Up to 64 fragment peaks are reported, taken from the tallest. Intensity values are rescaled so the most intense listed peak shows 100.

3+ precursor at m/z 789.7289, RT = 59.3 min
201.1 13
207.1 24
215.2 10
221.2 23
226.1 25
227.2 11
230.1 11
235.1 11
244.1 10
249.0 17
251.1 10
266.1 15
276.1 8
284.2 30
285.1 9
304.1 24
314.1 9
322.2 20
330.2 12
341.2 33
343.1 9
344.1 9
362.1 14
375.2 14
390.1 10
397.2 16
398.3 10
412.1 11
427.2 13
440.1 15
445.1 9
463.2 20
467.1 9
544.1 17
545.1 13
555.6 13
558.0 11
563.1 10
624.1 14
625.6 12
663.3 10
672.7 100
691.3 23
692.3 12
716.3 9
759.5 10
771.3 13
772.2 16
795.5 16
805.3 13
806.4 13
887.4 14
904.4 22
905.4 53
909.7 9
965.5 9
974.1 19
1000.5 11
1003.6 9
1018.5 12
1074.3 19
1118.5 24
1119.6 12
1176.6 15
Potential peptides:
- GYTVEDLHEFSAIDVFFLHK	99%
Molecular formula: C112H159N25O32 | Error: +2.8 ppm | Matched intensity: 34% | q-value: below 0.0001 | Protein: Carbamoyl phosphate synthase pyrimidine-specific large chain (pyrAB, P25994) | Position in protein: 442-461 | Organism: Bacillus subtilis | Order not fixed by the main ion series: G1-Y2, D6-L7, H8-F10, S11-A12, D14-V15, H19-K20
Assigned peaks:
m/z 221.2: b2
m/z 266.1: y2-H2O
m/z 284.2: y2
m/z 304.1: b3-H2O
m/z 322.2: b3
m/z 397.2: y3
m/z 544.1: y4
m/z 691.3: y5
m/z 692.3: y5 iso1
m/z 795.5: y13++
m/z 887.4: y7-H2O or a8
m/z 905.4: y7
m/z 909.7: y15++
m/z 974.1: y16++
m/z 1000.5: y8-H2O
m/z 1018.5: y8
m/z 1074.3: y18++
m/z 1176.6: y10

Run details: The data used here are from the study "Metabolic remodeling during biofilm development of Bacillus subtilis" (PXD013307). The sample is from Bacillus subtilis subsp. subtilis NCIB 3610 = ATCC 6051 = DSM 10. The sample: strain: NCIB 3610; material: pellicle biofilm cells; time: 28 h. The digest was prepared with trypsin. The technique used to fragment the peptides was HCD. The fragment scans are low resolution (about ±0.5 m/z).